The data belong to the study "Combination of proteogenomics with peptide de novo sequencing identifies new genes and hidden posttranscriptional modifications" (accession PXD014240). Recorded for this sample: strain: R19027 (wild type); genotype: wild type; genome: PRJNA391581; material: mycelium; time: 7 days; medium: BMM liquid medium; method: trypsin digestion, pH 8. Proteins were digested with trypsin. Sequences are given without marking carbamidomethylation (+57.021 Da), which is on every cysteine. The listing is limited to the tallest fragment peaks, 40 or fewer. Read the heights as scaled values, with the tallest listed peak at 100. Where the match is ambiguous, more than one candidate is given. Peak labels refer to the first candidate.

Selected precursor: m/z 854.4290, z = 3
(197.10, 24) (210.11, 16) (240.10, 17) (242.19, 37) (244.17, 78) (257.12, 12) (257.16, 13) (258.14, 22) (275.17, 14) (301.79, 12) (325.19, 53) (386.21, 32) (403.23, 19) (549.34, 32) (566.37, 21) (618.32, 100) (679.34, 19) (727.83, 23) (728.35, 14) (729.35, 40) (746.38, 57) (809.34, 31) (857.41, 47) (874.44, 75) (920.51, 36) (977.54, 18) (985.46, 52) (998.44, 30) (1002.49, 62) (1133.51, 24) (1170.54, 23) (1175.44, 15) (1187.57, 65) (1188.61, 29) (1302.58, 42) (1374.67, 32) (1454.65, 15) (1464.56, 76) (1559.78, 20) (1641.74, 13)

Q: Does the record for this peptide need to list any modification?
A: Nope.

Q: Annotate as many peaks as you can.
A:
275.17 → y2 +QK
403.23 → y3 +Q
618.32 → y5 +SQ
746.38 → y6 +Q
874.44 → y7 +Q
1002.49 → y8 +Q
1187.57 → y10 +GQ
1302.58 → y11 +D
1641.74 → y15
998.44 → y18²⁺ +PEQ
242.19 → b2 +LK
566.37 → b5 +PLN
920.51 → b8 +PEQ
977.54 → b9 +G
1559.78 → b15
257.16 → y2-H2O
258.14 → y2-NH3
386.21 → y3-NH3
729.35 → y6-NH3
857.41 → y7-NH3
985.46 → y8-NH3
1170.54 → y10-NH3
549.34 → b5-NH3
679.34 → b13-NH3²⁺
257.12 → internal-QQ
325.19 → internal-PLN

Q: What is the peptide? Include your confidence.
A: LKPLNPEQGPNADGQQQQSQQQK (firm)